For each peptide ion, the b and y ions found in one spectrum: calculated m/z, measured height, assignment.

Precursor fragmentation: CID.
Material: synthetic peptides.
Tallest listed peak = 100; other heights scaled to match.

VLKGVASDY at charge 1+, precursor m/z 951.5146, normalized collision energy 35
297.108 <2> [y2+], 341.255 <5> [b3+], 384.140 <5> [y3+], 398.276 <10> [b4+],
455.177 <5> [y4+], 497.345 <44> [b5+], 554.246 <1> [y5+], 568.382 <46> [b6+],
611.267 <11> [y6+], 655.414 <31> [b7+], 739.362 <73> [y7+], 770.441 <100> [b8+],
852.446 <7> [y8+]

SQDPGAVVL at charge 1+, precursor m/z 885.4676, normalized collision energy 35
330.239 <1> [y3+], 331.125 <1> [b3+], 401.276 <1> [y4+], 428.178 <1> [b4+],
458.297 <1> [y5+], 485.199 <1> [b5+], 555.350 <49> [y6+], 556.236 <17> [b6+],
655.305 <100> [b7+], 670.377 <12> [y7+], 754.373 <74> [b8+], 798.436 <1> [y8+]

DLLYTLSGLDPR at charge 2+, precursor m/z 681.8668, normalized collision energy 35
229.118 <11> [b2+], 272.172 <100> [y2+], 342.202 <23> [b3+], 379.214 <1> [y7++],
387.199 <35> [y3+], 500.283 <10> [y4+], 505.266 <18> [b4+], 511.269 <2> [y9++],
557.304 <67> [y5+], 567.811 <18> [y10++], 606.313 <15> [b5+], 624.353 <1> [y11++],
644.336 <66> [y6+], 719.397 <34> [b6+], 757.420 <25> [y7+], 806.429 <42> [b7+],
858.468 <51> [y8+], 863.451 <10> [b8+], 976.535 <65> [b9+], 1021.531 <50> [y9+],
1091.562 <74> [b10+], 1134.615 <7> [y10+], 1188.615 <1> [b11+], 1247.699 <1> [y11+]

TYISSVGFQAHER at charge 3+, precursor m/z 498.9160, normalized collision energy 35
175.119 <1> [y1+], 221.114 <1> [y3++], 256.632 <1> [y4++], 265.118 <100> [b2+],
304.162 <2> [y2+], 320.662 <1> [y5++], 378.202 <24> [b3+], 394.196 <3> [y6++],
441.220 <3> [y3+], 465.234 <10> [b4+], 512.258 <3> [y4+], 552.266 <2> [b5+],
596.293 <1> [b11++], 640.316 <2> [y5+], 651.335 <2> [b6+], 660.815 <1> [b12++],
697.347 <12> [y12++], 708.356 <1> [b7+], 787.385 <1> [y6+], 844.406 <4> [y7+],
855.425 <1> [b8+], 943.474 <1> [y8+], 983.483 <1> [b9+], 1030.506 <1> [y9+],
1054.520 <1> [b10+], 1117.538 <1> [y10+]

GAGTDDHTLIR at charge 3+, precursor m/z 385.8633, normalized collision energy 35
129.066 <11> [b2+], 175.119 <1> [y1+], 186.087 <1> [b3+], 201.147 <1> [y3++],
251.671 <1> [y4++], 287.135 <1> [b4+], 288.203 <1> [y2+], 320.200 <1> [y5++],
327.628 <1> [b7++], 377.714 <4> [y6++], 378.151 <3> [b8++], 401.287 <1> [y3+],
402.162 <1> [b5+], 435.227 <7> [y7++], 491.235 <1> [b10++], 502.335 <1> [y4+],
514.262 <100> [y9++], 517.189 <1> [b6+], 549.781 <1> [y10++], 639.394 <1> [y5+],
654.248 <1> [b7+], 869.448 <1> [y7+]

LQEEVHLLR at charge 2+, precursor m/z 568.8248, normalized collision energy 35
175.119 <4> [y1+], 242.150 <20> [b2+], 269.677 <1> [y4++], 288.203 <10> [y2+],
319.211 <1> [y5++], 368.685 <1> [b6++], 371.193 <7> [b3+], 401.287 <16> [y3+],
425.227 <1> [b7++], 448.253 <11> [y7++], 500.235 <7> [b4+], 512.283 <17> [y8++],
538.346 <40> [y4+], 599.304 <4> [b5+], 637.414 <22> [y5+], 736.362 <11> [b6+],
766.457 <25> [y6+], 849.446 <10> [b7+], 895.500 <100> [y7+], 962.531 <10> [b8+],
1023.558 <1> [y8+]

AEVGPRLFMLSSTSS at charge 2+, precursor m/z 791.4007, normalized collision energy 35
294.130 <3> [y3+], 300.155 <2> [b3+], 357.177 <1> [b4+], 362.211 <1> [b7++],
381.162 <6> [y4+], 435.745 <1> [b8++], 454.230 <1> [b5+], 468.194 <24> [y5+],
501.265 <2> [b9++], 557.807 <11> [b10++], 581.278 <19> [y6+], 601.324 <17> [b11++],
610.331 <4> [b6+], 613.316 <4> [y11++], 641.827 <11> [y12++], 644.840 <8> [b12++],
691.361 <13> [y13++], 695.363 <60> [b13++], 712.318 <27> [y7+], 723.415 <11> [b7+],
738.879 <41> [b14++], 859.387 <9> [y8+], 870.483 <31> [b8+], 972.471 <7> [y9+],
1001.524 <41> [b9+], 1114.608 <100> [b10+], 1128.572 <1> [y10+], 1201.640 <50> [b11+],
1225.625 <5> [y11+], 1282.646 <7> [y12+], 1288.672 <21> [b12+], 1381.714 <2> [y13+],
1389.719 <11> [b13+], 1476.752 <1> [b14+]

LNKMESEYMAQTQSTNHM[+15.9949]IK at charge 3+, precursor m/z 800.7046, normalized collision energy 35
228.134 <2> [b2+], 244.138 <3> [b4++], 260.197 <2> [y2+], 308.660 <1> [b5++],
352.176 <1> [b6++], 356.229 <5> [b3+], 380.195 <2> [y6++], 407.232 <5> [y3+],
423.711 <3> [y7++], 487.270 <15> [b4+], 487.740 <15> [y8++], 498.229 <2> [b8++],
538.264 <5> [y9++], 544.291 <5> [y4+], 599.268 <8> [b10++], 602.293 <7> [y10++],
616.312 <13> [b5+], 637.812 <12> [y11++], 658.334 <7> [y5+], 663.297 <5> [b11++],
703.332 <16> [y12++], 703.344 <16> [b6+], 713.821 <7> [b12++], 759.382 <10> [y6+],
784.863 <22> [y13++], 821.366 <2> [b14++], 832.387 <4> [b7+], 846.414 <16> [y7+],
849.385 <6> [y14++], 928.911 <3> [b16++], 957.422 <61> [y16++], 974.472 <7> [y8+],
995.450 <7> [b8+], 997.441 <8> [b17++], 1022.942 <100> [y17++], 1070.958 <6> [b18++],
1075.520 <16> [y9+], 1086.990 <12> [y18++], 1126.491 <6> [b9+], 1127.500 <16> [b19++],
1144.011 <2> [y19++], 1197.528 <4> [b10+], 1203.579 <4> [y10+], 1274.616 <3> [y11+],
1325.586 <3> [b11+], 1426.634 <3> [b12+], 1568.720 <1> [y13+], 1742.772 <1> [b15+],
1784.794 <1> [y15+]

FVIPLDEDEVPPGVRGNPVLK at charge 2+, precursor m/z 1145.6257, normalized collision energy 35
359.265 <1> [y3+], 360.228 <1> [b3+], 456.318 <4> [y4+], 457.281 <1> [b4+],
567.343 <3> [y11++], 570.361 <14> [y5+], 570.365 <14> [b5+], 616.877 <1> [y12++],
627.382 <2> [y6+], 681.399 <6> [y13++], 685.392 <2> [b6+], 738.912 <2> [y14++],
783.484 <4> [y7+], 803.433 <9> [y15++], 814.435 <2> [b7+], 832.438 <1> [b15++],
860.947 <4> [y16++], 860.949 <4> [b16++], 882.552 <2> [y8+], 917.489 <2> [y17++],
929.461 <3> [b8+], 939.573 <3> [y9+], 966.015 <100> [y18++], 966.497 <100> [b18++],
1036.626 <6> [y10+], 1058.504 <9> [b9+], 1072.092 <1> [y20++], 1072.573 <6> [b20++],
1133.679 <91> [y11+], 1157.573 <3> [b10+], 1232.747 <11> [y12+], 1254.625 <1> [b11+],
1351.678 <1> [b12+], 1361.790 <16> [y13+], 1408.699 <1> [b13+], 1476.817 <8> [y14+],
1507.768 <1> [b14+], 1605.859 <10> [y15+], 1663.869 <2> [b15+], 1720.886 <4> [y16+],
1720.891 <4> [b16+], 1833.970 <1> [y17+], 1834.933 <6> [b17+], 1931.023 <10> [y18+],
1931.986 <7> [b18+]

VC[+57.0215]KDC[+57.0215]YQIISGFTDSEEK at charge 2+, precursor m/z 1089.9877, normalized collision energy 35
388.201 <3> [b3+], 405.198 <1> [y3+], 492.230 <21> [y4+], 503.228 <8> [b4+],
607.257 <5> [y5+], 613.301 <1> [y11++], 634.294 <1> [b10++], 663.259 <4> [b5+],
677.330 <2> [y12++], 708.305 <12> [y6+], 736.339 <1> [b12++], 786.863 <1> [b13++],
826.322 <11> [b6+], 855.373 <9> [y7+], 896.391 <1> [y15++], 912.395 <31> [y8+],
952.414 <3> [b16++], 954.381 <13> [b7+], 960.438 <26> [y16++], 999.427 <100> [y9+],
1040.453 <14> [y17++], 1067.465 <30> [b8+], 1112.511 <52> [y10+], 1180.549 <48> [b9+],
1225.595 <29> [y11+], 1267.581 <13> [b10+], 1324.602 <4> [b11+], 1353.653 <14> [y12+],
1471.671 <10> [b12+], 1516.717 <10> [y13+], 1572.719 <3> [b13+], 1676.747 <12> [y14+],
1687.745 <12> [b14+], 1774.777 <2> [b15+], 1791.774 <11> [y15+], 1903.820 <5> [b16+],
1919.869 <1> [y16+]

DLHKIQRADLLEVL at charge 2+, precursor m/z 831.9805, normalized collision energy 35
360.213 <1> [y3+], 366.177 <3> [b3+], 446.262 <1> [b7++], 473.297 <1> [y4+],
494.272 <2> [b4+], 539.294 <2> [b9++], 585.348 <1> [y10++], 586.381 <2> [y5+],
595.836 <6> [b10++], 607.356 <3> [b5+], 649.396 <1> [y11++], 652.378 <28> [b11++],
701.408 <6> [y6+], 716.899 <59> [b12++], 717.925 <21> [y12++], 735.415 <2> [b6+],
766.433 <100> [b13++], 772.445 <1> [y7+], 774.467 <8> [y13++], 891.516 <2> [b7+],
928.546 <2> [y8+], 962.553 <2> [b8+], 1056.605 <3> [y9+], 1077.580 <7> [b9+],
1169.689 <6> [y10+], 1190.664 <4> [b10+], 1297.784 <3> [y11+], 1303.748 <4> [b11+],
1432.791 <1> [b12+], 1434.843 <1> [y12+], 1531.859 <1> [b13+]

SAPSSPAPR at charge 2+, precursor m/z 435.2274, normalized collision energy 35
159.076 <1> [b2+], 175.119 <1> [y1+], 220.634 <1> [y4++], 256.129 <1> [b3+],
264.150 <1> [y5++], 272.172 <1> [y2+], 343.161 <1> [b4+], 343.209 <1> [y3+],
356.193 <100> [y7++], 391.711 <1> [y8++], 440.262 <1> [y4+], 527.246 <1> [b6+],
527.294 <1> [y5+], 598.283 <1> [b7+], 614.326 <1> [y6+], 695.336 <1> [b8+],
711.378 <4> [y7+]

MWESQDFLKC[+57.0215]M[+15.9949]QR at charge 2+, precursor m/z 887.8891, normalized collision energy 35
303.178 <2> [y2+], 318.127 <30> [b2+], 426.215 <6> [y6++], 447.170 <40> [b3+],
450.213 <11> [y3+], 499.749 <12> [y7++], 534.202 <17> [b4+], 557.263 <7> [y8++],
583.271 <11> [b9++], 610.244 <100> [y4+], 621.292 <5> [y9++], 662.260 <18> [b5+],
664.808 <90> [y10++], 729.329 <40> [y11++], 736.804 <9> [b11++], 738.339 <88> [y5+],
777.287 <51> [b6+], 800.833 <6> [b12++], 822.369 <27> [y12++], 851.423 <81> [y6+],
924.356 <13> [b7+], 998.491 <93> [y7+], 1037.440 <22> [b8+], 1113.518 <53> [y8+],
1165.535 <7> [b9+], 1241.577 <16> [y9+], 1325.565 <13> [b10+], 1328.609 <32> [y10+],
1457.651 <22> [y11+], 1472.601 <3> [b11+], 1600.659 <16> [b12+], 1643.730 <2> [y12+]

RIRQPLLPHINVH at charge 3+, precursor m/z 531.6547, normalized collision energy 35
156.077 <14> [y1+], 185.098 <1> [y3++], 213.650 <3> [b3++], 255.145 <6> [y2+],
310.169 <3> [y5++], 369.188 <4> [y3+], 382.748 <4> [b6++], 415.238 <1> [y7++],
439.290 <7> [b7++], 471.780 <2> [y8++], 482.272 <24> [y4+], 487.817 <6> [b8++],
520.306 <3> [y9++], 554.352 <1> [b4+], 556.346 <20> [b9++], 612.888 <13> [b10++],
669.909 <32> [b11++], 716.384 <4> [y6+], 719.444 <100> [b12++], 877.573 <1> [b7+],
1039.605 <1> [y9+], 1338.812 <1> [b11+]